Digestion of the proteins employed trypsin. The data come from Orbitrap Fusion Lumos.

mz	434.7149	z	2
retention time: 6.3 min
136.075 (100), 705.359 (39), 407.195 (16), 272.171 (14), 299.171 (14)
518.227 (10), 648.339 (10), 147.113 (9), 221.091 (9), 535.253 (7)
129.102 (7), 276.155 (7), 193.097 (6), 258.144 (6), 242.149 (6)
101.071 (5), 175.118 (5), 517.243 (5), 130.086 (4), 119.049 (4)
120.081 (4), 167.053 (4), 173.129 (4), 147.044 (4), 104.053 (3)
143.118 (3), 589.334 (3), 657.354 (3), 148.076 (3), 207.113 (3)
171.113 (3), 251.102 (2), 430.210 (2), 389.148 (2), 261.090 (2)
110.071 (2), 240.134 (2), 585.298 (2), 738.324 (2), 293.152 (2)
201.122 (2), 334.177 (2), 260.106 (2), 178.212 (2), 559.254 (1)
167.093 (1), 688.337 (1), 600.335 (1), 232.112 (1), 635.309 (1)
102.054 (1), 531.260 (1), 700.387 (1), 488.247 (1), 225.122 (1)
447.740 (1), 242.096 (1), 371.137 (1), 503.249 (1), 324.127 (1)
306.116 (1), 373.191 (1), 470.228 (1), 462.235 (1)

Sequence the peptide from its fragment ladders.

Neutral mass 867.415 Da (precursor m/z 434.7149, 2+).

y ladder from the C-terminus, baseline water + proton = 19.018:
y1 147.113: +128.095 = K
y2 276.155: +129.042 = E
y3 407.195: +131.040 = M
y4 535.253: +128.058 = Q
y5 648.339: +113.086 = L/I
y6 705.359: +57.020 = G
Gap between the last y ion and the whole peptide (MH+): 163.06 = Y

The b-ion series, read from the N-terminus, with a start of 1.007 (one proton):
b2 221.091: +220.084 = a mass that would fit G + Y
b3 334.177: +113.086 = L/I
b4 462.235: +128.058 = Q
From the last b ion up to MH+ less water: 388.18 = a gap, left open

With a calculated mass of 867.416 Da, YGLQMEK is the matched peptide. The ladders do not distinguish L from I.

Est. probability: 99%
Explained peaks: 101.071: imm(Q), 102.054: imm(E), 104.053: imm(M), 129.102: y1-H2O, 130.086: y1-NH3, 136.075: imm(Y), 143.118: internal-GL-CO, 147.113: y1, 171.113: internal-GL, 193.097: a2, 221.091: b2, 232.112: internal-QM-CO, 242.149: internal-LQ, 258.144: y2-H2O, 260.106: internal-QM, 261.090: internal-ME, 276.155: y2, 299.171: internal-GLQ, 334.177: b3, 371.137: internal-QME-H2O, 373.191: internal-LQM, 389.148: internal-QME, 407.195: y3, 430.210: internal-GLQM, 462.235: b4, 517.243: y4-H2O, 518.227: y4-NH3, 535.253: y4, 648.339: y5, 688.337: y6-NH3, 705.359: y6